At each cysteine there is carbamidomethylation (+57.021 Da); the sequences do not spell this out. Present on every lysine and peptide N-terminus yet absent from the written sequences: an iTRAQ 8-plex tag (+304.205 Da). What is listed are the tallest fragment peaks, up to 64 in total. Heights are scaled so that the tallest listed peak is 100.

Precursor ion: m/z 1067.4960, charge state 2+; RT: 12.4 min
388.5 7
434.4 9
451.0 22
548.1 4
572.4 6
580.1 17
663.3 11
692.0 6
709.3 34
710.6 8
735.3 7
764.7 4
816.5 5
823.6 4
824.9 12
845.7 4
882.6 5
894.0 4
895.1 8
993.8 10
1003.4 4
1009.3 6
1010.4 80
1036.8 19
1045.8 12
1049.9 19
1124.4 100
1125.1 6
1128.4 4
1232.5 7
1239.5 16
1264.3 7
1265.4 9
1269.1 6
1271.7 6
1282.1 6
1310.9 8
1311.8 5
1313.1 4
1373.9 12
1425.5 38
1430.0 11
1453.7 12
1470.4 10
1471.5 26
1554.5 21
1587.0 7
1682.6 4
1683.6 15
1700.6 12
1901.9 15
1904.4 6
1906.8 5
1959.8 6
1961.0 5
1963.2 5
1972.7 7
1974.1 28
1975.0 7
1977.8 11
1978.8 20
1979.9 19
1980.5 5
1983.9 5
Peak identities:
mz,ion
451.0,y1
580.1,y2
709.3,y3
1124.4,y6
1239.5,y7
1471.5,y9
1700.6,y11
548.1,b2
663.3,b3
895.1,b5
1425.5,b9
1554.5,b10
1683.6,b11
1453.7,y9-H2O
1682.6,y11-H2O
434.4,b1 or y1-NH3
1010.4,y5 or b6
Ranked matches:
* ENDTMDNWDEEK: almost certain
Mods: only the fixed ones
Chemical formula: C75[13C]14H136N22[15N]2O34S
Calculated mass: 2132.9782 Da
Mass error: -0.3 ppm
Bonds covered: 8 of 11
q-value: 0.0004
Protein match: Translation machinery-associated protein 46 (TMA46, Q12000)
Taxon: Saccharomyces cerevisiae
Measured neutral mass: 2132.977 Da
Order not fixed by the main ion series: T4-M5, N7-D9

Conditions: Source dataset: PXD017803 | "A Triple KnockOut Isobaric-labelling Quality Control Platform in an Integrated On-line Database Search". Organism of origin: Saccharomyces cerevisiae. Protease: trypsin. The technique used to fragment the peptides was CID. Fragment m/z values are accurate only to about 0.5.